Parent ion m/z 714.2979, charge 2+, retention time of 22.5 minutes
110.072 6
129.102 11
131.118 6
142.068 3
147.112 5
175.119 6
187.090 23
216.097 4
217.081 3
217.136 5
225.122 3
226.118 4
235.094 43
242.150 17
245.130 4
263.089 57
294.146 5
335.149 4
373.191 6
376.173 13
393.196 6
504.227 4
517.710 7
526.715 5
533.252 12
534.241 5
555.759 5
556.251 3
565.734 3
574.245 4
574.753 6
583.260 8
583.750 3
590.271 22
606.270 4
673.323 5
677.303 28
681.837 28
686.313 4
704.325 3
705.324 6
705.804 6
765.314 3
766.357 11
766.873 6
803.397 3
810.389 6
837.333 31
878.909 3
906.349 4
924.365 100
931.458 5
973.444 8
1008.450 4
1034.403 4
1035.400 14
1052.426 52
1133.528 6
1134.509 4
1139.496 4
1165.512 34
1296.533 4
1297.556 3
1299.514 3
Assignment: MMLQSC[Carbamidomethyl]SGPTC[Carbamidomethyl]R 0.99
PTMs: carbamidomethylation on C6 and carbamidomethylation on C11; Elemental formula: C54H94N18O19S4; Calculated monoisotopic mass: 1426.5825 Da; Source protein: N-acetylglucosamine-6-sulfatase (Gns, Q8BFR4); Species: Mus musculus; Neutral mass: 1426.581 Da; Cleavage: one end was not made by the enzyme; Residues whose order the peaks leave open: P9-T10
Identified fragments:
  175.119 y1
  335.149 y2
  533.252 y4
  590.271 y5
  677.303 y6
  837.333 y7
  924.365 y8
  1052.426 y9
  526.715 y9 2+
  1165.512 y10
  583.260 y10 2+
  263.089 b2
  376.173 b3
  504.227 b4
  906.349 y8-H2O
  1034.403 y9-H2O
  1035.400 y9-NH3
  517.710 y9-H2O 2+
  235.094 a2
  216.097 internal QS
  217.136 internal ML-CO
  242.150 internal LQ
  245.130 internal ML
  373.191 internal MLQ

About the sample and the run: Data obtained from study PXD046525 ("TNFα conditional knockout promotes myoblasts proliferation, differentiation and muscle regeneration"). This one is from Mus musculus. Experimental condition: material: primary myoblasts; genotype: floxed control (Tnf flox); time: 2 days differentiation; extract: cytoplasmic protein fraction. The sample was digested using trypsin. Fragmentation: HCD; instrument: Orbitrap Exploris 480.